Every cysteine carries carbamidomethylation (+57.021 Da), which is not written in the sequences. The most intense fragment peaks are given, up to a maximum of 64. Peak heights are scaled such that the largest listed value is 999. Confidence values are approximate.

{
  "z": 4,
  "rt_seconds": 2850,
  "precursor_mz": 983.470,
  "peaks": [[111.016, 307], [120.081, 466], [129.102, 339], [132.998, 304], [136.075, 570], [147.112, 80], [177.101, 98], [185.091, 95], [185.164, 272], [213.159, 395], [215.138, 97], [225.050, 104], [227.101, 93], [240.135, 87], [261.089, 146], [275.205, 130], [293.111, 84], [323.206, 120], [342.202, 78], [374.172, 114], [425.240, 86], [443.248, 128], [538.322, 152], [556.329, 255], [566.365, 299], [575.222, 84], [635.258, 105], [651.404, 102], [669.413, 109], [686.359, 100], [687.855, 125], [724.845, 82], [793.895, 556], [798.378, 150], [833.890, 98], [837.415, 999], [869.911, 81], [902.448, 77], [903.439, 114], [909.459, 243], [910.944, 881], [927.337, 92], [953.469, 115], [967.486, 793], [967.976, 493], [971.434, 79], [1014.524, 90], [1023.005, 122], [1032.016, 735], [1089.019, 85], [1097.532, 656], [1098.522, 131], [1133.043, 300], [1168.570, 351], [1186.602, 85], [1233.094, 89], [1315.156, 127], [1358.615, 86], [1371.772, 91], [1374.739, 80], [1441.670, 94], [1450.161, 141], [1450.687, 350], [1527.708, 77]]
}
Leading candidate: VIETLLM[+15.9949]DTPSSYEAAMELFSPDQDMREAGAQLKK
Certainty: 90%
Competing matches: nothing close
Modified residues: oxidation on M7
Elemental formula: C169H272N42O59S3
Calculated mass: 3929.8737 Da
Matched intensity: 70%
From protein: Uteroglobin (SCGB1A1, P11684)
Order taken from the database: V1-I2, M7-T9, P10-Y13, P22-D23, Q24-L33
Interpreted peaks: y15++ (837.42), y16++ (910.94), y17++ (967.49), y18++ (1032.02), y19++ (1097.53), Y immonium (136.08), y14++ (793.90), F immonium (120.08), b2+ (213.16), y21++ (1168.57), y1-H2O+ (129.10), y20++ (1133.04), a2+ (185.16), b5+ (556.33), b5-H2O+ (538.32), ME internal (261.09), y26++ (1450.16), y2+ (275.21), b4+ (443.25), y12++ (687.86), y18-H2O++ (1023.01), MEL internal (374.17), b6+ (669.41), b6-H2O+ (651.40), TL internal (215.14), PS internal (185.09), y26-NH3++ (1441.67), b9-H2O+ (1014.52), y22++ (1233.09), b4-H2O+ (425.24), y19-NH3++ (1089.02), YE internal (293.11), y12+ (1374.74), y1+ (147.11), b3+ (342.20), y16-NH3++ (902.45)

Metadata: Organism of origin: Homo sapiens. Sample details: material: urine; clinical group: healthy; extract: protein fraction (ultrafiltration retentate, digested); fraction: fraction 6; method: LC-MS/MS, Q Exactive. Precursor fragmentation: HCD.